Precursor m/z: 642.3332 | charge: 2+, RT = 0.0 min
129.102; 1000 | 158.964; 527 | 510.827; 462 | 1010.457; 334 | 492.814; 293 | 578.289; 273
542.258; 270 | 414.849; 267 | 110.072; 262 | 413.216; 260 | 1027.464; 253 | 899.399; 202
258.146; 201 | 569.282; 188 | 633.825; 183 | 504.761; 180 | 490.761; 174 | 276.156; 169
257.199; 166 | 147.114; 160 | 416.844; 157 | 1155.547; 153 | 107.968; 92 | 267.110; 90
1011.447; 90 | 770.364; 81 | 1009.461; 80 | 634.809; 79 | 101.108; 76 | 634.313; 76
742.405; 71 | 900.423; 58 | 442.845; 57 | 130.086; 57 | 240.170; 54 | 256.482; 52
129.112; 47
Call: KKQELDEHEK 99%
Mods: none
Chemical formula: C54H90N16O20
Calculated mass: 1282.6517 Da
Precursor mass error: +0.1 ppm
Intensity explained: 66%
Bond coverage: 8 of 9
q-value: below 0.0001
Source protein: Structural maintenance of chromosomes flexible hinge domain-containing protein 1 (SMCHD1, A6NHR9)
Species: Homo sapiens
Observed mass: 1282.652 Da
Ions assigned:
y1	147.114
y2	276.156
y3	413.216
y4	542.258
y6	770.364
y7	899.399
y8	1027.464
y9	1155.547
y9++	578.289
b2	257.199
b6	742.405
b8++	504.761
b9++	569.282
y1-H2O	129.102
y1-NH3	130.086
y2-H2O	258.146
y8-H2O	1009.461
y8-NH3	1010.457
b2-NH3	240.170
a1	101.108
precursor-NH3++	633.825
int(EH)	267.110
immonium H	110.072

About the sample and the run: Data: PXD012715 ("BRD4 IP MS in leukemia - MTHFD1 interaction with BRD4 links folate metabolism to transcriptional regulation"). Material from Homo sapiens was analysed. Experimental condition: material: nuclear extract of leukemia cells; extract: BRD4 immunopurification, on-bead digest. Enzyme used for proteolysis: trypsin. Instrument: Q Exactive; fragmentation: HCD.